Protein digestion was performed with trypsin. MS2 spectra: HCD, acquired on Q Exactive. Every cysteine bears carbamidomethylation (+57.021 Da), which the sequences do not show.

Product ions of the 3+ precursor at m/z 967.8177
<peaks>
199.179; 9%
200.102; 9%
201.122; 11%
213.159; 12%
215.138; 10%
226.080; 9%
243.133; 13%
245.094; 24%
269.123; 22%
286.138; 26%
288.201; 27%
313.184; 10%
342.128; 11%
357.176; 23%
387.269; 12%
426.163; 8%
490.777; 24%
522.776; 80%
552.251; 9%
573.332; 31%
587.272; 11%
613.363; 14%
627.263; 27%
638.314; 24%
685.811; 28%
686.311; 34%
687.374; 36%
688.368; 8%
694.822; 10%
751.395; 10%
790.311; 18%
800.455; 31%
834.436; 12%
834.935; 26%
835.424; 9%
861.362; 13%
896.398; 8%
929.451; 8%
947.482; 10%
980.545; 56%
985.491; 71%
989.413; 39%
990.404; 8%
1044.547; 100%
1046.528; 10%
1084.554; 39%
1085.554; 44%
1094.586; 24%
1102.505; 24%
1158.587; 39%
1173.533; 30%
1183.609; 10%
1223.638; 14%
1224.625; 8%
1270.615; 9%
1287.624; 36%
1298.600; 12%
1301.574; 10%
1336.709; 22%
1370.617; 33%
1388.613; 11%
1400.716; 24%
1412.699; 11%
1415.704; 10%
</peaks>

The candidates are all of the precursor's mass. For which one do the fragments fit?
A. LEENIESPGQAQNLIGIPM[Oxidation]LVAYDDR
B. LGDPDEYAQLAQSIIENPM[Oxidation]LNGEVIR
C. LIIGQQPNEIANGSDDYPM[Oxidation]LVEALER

B, i.e. LGDPDEYAQLAQSIIENPM[Oxidation]LNGEVIR.

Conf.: 0.99
Assigned peaks:
- internal AQ, 200.102
- internal SI, 201.122
- internal VI, 213.159
- internal IE-CO, 215.138
- internal IE, 243.133
- internal PM[Oxidation], 245.094
- b3, 286.138
- y2, 288.201
- internal AQL, 313.184
- internal PDE, 342.128
- internal IEN, 357.176
- y3, 387.269
- y9-CH4SO++, 490.777
- y9++, 522.776
- y5, 573.332
- b6, 627.263
- y6, 687.374
- b7, 790.311
- y7, 800.455
- b8, 861.362
- y8, 947.482
- y9-CH4SO, 980.545
- b9, 989.413
- y9, 1044.547
- y10-CH4SO, 1094.586
- b10, 1102.505
- y10, 1158.587
- b11, 1173.533
- y11-CH4SO, 1223.638
- y11-NH3, 1270.615
- y11, 1287.624
- b12, 1301.574
- y12-CH4SO, 1336.709
- b13-H2O, 1370.617
- b13, 1388.613
- y12, 1400.716